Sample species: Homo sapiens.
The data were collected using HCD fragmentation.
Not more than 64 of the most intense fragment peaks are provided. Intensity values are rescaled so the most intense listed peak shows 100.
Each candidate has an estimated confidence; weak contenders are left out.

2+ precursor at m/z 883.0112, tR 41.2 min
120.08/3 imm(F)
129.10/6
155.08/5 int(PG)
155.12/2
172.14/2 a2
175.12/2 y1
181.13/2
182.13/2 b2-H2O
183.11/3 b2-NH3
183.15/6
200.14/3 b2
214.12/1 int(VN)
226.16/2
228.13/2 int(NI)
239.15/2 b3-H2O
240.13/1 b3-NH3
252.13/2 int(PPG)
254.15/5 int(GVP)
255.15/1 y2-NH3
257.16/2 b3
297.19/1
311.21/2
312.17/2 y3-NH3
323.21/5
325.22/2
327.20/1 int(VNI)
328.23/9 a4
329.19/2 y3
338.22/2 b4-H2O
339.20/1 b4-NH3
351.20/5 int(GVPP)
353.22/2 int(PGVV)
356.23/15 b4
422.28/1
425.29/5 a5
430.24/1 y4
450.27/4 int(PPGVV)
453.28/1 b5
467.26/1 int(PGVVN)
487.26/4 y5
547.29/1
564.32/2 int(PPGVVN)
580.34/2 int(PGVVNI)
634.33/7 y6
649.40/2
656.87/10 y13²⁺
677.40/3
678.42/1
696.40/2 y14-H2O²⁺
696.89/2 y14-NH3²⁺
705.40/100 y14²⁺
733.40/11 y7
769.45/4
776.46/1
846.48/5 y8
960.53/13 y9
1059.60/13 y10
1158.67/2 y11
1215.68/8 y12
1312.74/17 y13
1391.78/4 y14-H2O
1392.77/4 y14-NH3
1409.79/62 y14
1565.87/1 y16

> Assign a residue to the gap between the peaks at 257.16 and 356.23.
Difference 99.07, in line with valine (V) (residue mass 99.07).

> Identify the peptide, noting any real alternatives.
KAGVPPGVVNIVFGTGPR (confidence 99%)

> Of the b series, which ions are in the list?
b2, b3, b4 and b5.

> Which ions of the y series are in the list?
y1, y3, y4, y5, y6, y7, y8, y9, y10, y11, y12, y13, y14 and y16.